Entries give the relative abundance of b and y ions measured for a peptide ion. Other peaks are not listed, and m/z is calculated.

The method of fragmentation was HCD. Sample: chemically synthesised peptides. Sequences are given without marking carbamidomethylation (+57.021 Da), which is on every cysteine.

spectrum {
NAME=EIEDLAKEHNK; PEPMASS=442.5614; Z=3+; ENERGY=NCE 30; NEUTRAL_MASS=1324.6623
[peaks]
MZ:147.113 abundance:98 ann:y1, MZ:199.611 abundance:6 ann:y3++, MZ:243.134 abundance:38 ann:b2, MZ:261.156 abundance:230 ann:y2, MZ:264.132 abundance:4 ann:y4++, MZ:328.180 abundance:119 ann:y5++, MZ:363.698 abundance:292 ann:y6++, MZ:398.215 abundance:156 ann:y3, MZ:420.240 abundance:396 ann:y7++, MZ:477.754 abundance:561 ann:y8++
MZ:527.257 abundance:236 ann:y4, MZ:533.264 abundance:999 ann:b9++, MZ:542.275 abundance:983 ann:y9++, MZ:590.286 abundance:31 ann:b10++, MZ:598.817 abundance:65 ann:y10++, MZ:655.352 abundance:217 ann:y5, MZ:726.389 abundance:286 ann:y6, MZ:839.473 abundance:59 ann:y7, MZ:954.500 abundance:22 ann:y8
}

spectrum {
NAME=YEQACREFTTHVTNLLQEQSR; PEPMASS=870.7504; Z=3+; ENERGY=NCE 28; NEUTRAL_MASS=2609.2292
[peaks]
MZ:175.119 abundance:72 ann:y1, MZ:262.151 abundance:44 ann:y2, MZ:293.113 abundance:42 ann:b2, MZ:390.210 abundance:82 ann:y3, MZ:519.252 abundance:121 ann:y4, MZ:647.311 abundance:257 ann:y5, MZ:662.852 abundance:217 ann:y11++, MZ:712.307 abundance:704 ann:b11++, MZ:760.395 abundance:424 ann:y6, MZ:761.841 abundance:607 ann:b12++
MZ:763.900 abundance:33 ann:y13++, MZ:812.365 abundance:269 ann:b13++, MZ:869.386 abundance:203 ann:b14++, MZ:873.479 abundance:175 ann:y7, MZ:925.928 abundance:265 ann:b15++, MZ:982.470 abundance:116 ann:b16++, MZ:987.522 abundance:308 ann:y8, MZ:1046.500 abundance:46 ann:b17++, MZ:1084.452 abundance:40 ann:b8, MZ:1088.569 abundance:999 ann:y9
MZ:1095.540 abundance:43 ann:y18++, MZ:1111.021 abundance:38 ann:b18++, MZ:1159.569 abundance:66 ann:y19++, MZ:1185.499 abundance:39 ann:b9, MZ:1187.638 abundance:278 ann:y10, MZ:1286.547 abundance:217 ann:b10, MZ:1324.697 abundance:62 ann:y11, MZ:1423.606 abundance:36 ann:b11
}

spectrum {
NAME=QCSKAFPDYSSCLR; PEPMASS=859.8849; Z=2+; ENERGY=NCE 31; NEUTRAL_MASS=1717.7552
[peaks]
MZ:175.119 abundance:85 ann:y1, MZ:289.096 abundance:110 ann:b2, MZ:376.129 abundance:51 ann:b3, MZ:575.261 abundance:40 ann:b5, MZ:622.298 abundance:50 ann:y5, MZ:672.324 abundance:42 ann:y11++, MZ:715.840 abundance:28 ann:y12++, MZ:722.329 abundance:87 ann:b6, MZ:785.361 abundance:292 ann:y6, MZ:795.856 abundance:22 ann:y13++
MZ:900.388 abundance:67 ann:y7, MZ:997.441 abundance:999 ann:y8, MZ:1144.509 abundance:402 ann:y9, MZ:1215.546 abundance:404 ann:y10, MZ:1343.641 abundance:68 ann:y11, MZ:1430.673 abundance:97 ann:y12
}

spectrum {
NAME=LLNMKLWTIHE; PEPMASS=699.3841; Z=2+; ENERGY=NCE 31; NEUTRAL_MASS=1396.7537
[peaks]
MZ:148.060 abundance:40 ann:y1, MZ:227.175 abundance:256 ann:b2, MZ:285.119 abundance:999 ann:y2, MZ:341.218 abundance:414 ann:b3, MZ:398.203 abundance:121 ann:y3, MZ:463.758 abundance:37 ann:y7++, MZ:472.259 abundance:63 ann:b4, MZ:499.251 abundance:173 ann:y4, MZ:586.300 abundance:222 ann:y9++, MZ:625.858 abundance:43 ann:b10++
MZ:642.842 abundance:163 ann:y10++, MZ:685.330 abundance:227 ann:y5, MZ:713.438 abundance:131 ann:b6, MZ:798.414 abundance:213 ann:y6, MZ:899.517 abundance:34 ann:b7, MZ:926.509 abundance:198 ann:y7, MZ:1000.565 abundance:112 ann:b8, MZ:1057.550 abundance:118 ann:y8, MZ:1113.649 abundance:100 ann:b9, MZ:1171.593 abundance:187 ann:y9
}

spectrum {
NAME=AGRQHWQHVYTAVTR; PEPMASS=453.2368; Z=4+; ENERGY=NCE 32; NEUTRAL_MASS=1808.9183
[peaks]
MZ:129.066 abundance:4 ann:b2, MZ:175.119 abundance:133 ann:y1, MZ:188.121 abundance:5 ann:y3++, MZ:274.164 abundance:7 ann:y5++, MZ:275.646 abundance:36 ann:b5++, MZ:276.167 abundance:194 ann:y2, MZ:285.167 abundance:17 ann:b3, MZ:334.499 abundance:80 ann:b8+++, MZ:358.861 abundance:4 ann:y9+++, MZ:367.521 abundance:22 ann:b9+++
MZ:368.686 abundance:41 ann:b6++, MZ:375.235 abundance:315 ann:y3, MZ:413.226 abundance:28 ann:b4, MZ:421.876 abundance:13 ann:b10+++, MZ:432.715 abundance:200 ann:b7++, MZ:446.272 abundance:446 ann:y4, MZ:455.558 abundance:12 ann:b11+++, MZ:473.759 abundance:19 ann:y8++, MZ:479.237 abundance:92 ann:b12+++, MZ:501.244 abundance:999 ann:b8++
MZ:537.788 abundance:31 ann:y9++, MZ:547.320 abundance:632 ann:y5, MZ:550.284 abundance:158 ann:b5, MZ:550.779 abundance:327 ann:b9++, MZ:580.301 abundance:6 ann:y14+++, MZ:630.828 abundance:6 ann:y10++, MZ:632.310 abundance:59 ann:b10++, MZ:682.834 abundance:14 ann:b11++, MZ:710.383 abundance:262 ann:y6, MZ:718.353 abundance:7 ann:b12++
MZ:736.364 abundance:71 ann:b6, MZ:809.452 abundance:34 ann:y7, MZ:864.422 abundance:235 ann:b7, MZ:946.510 abundance:13 ann:y8, MZ:1001.481 abundance:20 ann:b8
}

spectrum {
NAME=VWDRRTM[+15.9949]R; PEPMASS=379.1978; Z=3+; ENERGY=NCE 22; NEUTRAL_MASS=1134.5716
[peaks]
MZ:175.119 abundance:148 ann:y1, MZ:286.155 abundance:348 ann:b2, MZ:357.196 abundance:63 ann:b5++, MZ:368.206 abundance:246 ann:y5++, MZ:425.719 abundance:999 ann:y6++, MZ:518.759 abundance:221 ann:y7++
}

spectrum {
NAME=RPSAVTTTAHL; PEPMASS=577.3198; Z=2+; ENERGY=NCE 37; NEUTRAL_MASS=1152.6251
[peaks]
MZ:132.102 abundance:62 ann:y1, MZ:269.161 abundance:617 ann:y2, MZ:340.198 abundance:50 ann:y3, MZ:511.299 abundance:77 ann:b5, MZ:511.773 abundance:58 ann:b10++, MZ:612.346 abundance:55 ann:b6, MZ:643.341 abundance:54 ann:y6, MZ:713.394 abundance:70 ann:b7, MZ:742.409 abundance:56 ann:y7, MZ:813.446 abundance:127 ann:y8
MZ:814.442 abundance:320 ann:b8, MZ:885.479 abundance:999 ann:b9
}

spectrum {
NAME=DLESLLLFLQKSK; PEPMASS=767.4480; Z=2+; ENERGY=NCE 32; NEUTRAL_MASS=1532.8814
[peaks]
MZ:147.113 abundance:171 ann:y1, MZ:229.118 abundance:971 ann:b2, MZ:234.145 abundance:264 ann:y2, MZ:358.161 abundance:412 ann:b3, MZ:362.240 abundance:309 ann:y3, MZ:445.193 abundance:403 ann:b4, MZ:490.298 abundance:300 ann:y4, MZ:545.355 abundance:62 ann:y9++, MZ:558.277 abundance:320 ann:b5, MZ:588.871 abundance:255 ann:y10++
MZ:603.382 abundance:353 ann:y5, MZ:653.392 abundance:305 ann:y11++, MZ:671.361 abundance:302 ann:b6, MZ:709.935 abundance:79 ann:y12++, MZ:750.451 abundance:905 ann:y6, MZ:784.445 abundance:136 ann:b7, MZ:863.535 abundance:999 ann:y7, MZ:931.513 abundance:66 ann:b8, MZ:976.619 abundance:956 ann:y8, MZ:1089.703 abundance:304 ann:y9
MZ:1176.735 abundance:510 ann:y10, MZ:1305.778 abundance:309 ann:y11
}

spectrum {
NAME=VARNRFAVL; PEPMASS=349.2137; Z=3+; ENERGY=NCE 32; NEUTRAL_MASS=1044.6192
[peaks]
MZ:132.102 abundance:600 ann:y1, MZ:171.113 abundance:35 ann:b2, MZ:299.183 abundance:999 ann:b5++, MZ:327.214 abundance:60 ann:b3, MZ:372.717 abundance:470 ann:b6++, MZ:408.235 abundance:859 ann:b7++, MZ:457.770 abundance:63 ann:b8++, MZ:473.783 abundance:49 ann:y8++, MZ:744.426 abundance:50 ann:b6, MZ:815.464 abundance:175 ann:b7
}

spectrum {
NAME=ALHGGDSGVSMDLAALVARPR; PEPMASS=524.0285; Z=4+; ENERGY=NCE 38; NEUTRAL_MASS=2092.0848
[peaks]
MZ:175.119 abundance:150 ann:y1, MZ:185.128 abundance:73 ann:b2, MZ:272.172 abundance:80 ann:y2, MZ:322.187 abundance:182 ann:b3, MZ:356.235 abundance:31 ann:y6++, MZ:379.209 abundance:44 ann:b4, MZ:391.753 abundance:156 ann:y7++, MZ:427.272 abundance:385 ann:y8++, MZ:428.273 abundance:58 ann:y3, MZ:436.230 abundance:34 ann:b5
MZ:483.814 abundance:589 ann:y9++, MZ:499.310 abundance:101 ann:y4, MZ:541.327 abundance:999 ann:y10++, MZ:551.257 abundance:86 ann:b6, MZ:598.378 abundance:90 ann:y5, MZ:606.848 abundance:354 ann:y11++, MZ:638.289 abundance:69 ann:b7, MZ:650.364 abundance:919 ann:y12++, MZ:695.311 abundance:537 ann:b8, MZ:699.898 abundance:42 ann:y13++
MZ:711.462 abundance:74 ann:y6, MZ:728.409 abundance:37 ann:y14++, MZ:782.500 abundance:89 ann:y7, MZ:794.379 abundance:145 ann:b9, MZ:853.537 abundance:68 ann:y8, MZ:881.411 abundance:50 ann:b10
}

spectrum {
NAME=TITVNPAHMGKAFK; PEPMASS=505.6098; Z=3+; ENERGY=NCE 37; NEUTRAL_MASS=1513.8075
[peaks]
MZ:147.113 abundance:427 ann:y1, MZ:183.113 abundance:45 ann:y3++, MZ:215.139 abundance:545 ann:b2, MZ:294.181 abundance:287 ann:y2, MZ:365.218 abundance:196 ann:y3, MZ:409.721 abundance:267 ann:y7++, MZ:445.239 abundance:155 ann:y8++, MZ:493.313 abundance:25 ann:y4, MZ:493.766 abundance:684 ann:y9++, MZ:550.335 abundance:403 ann:y5
MZ:550.787 abundance:472 ann:y10++, MZ:600.321 abundance:46 ann:y11++, MZ:650.845 abundance:153 ann:y12++, MZ:681.375 abundance:468 ann:y6, MZ:818.434 abundance:671 ann:y7, MZ:889.471 abundance:266 ann:y8, MZ:986.524 abundance:999 ann:y9, MZ:1100.567 abundance:311 ann:y10
}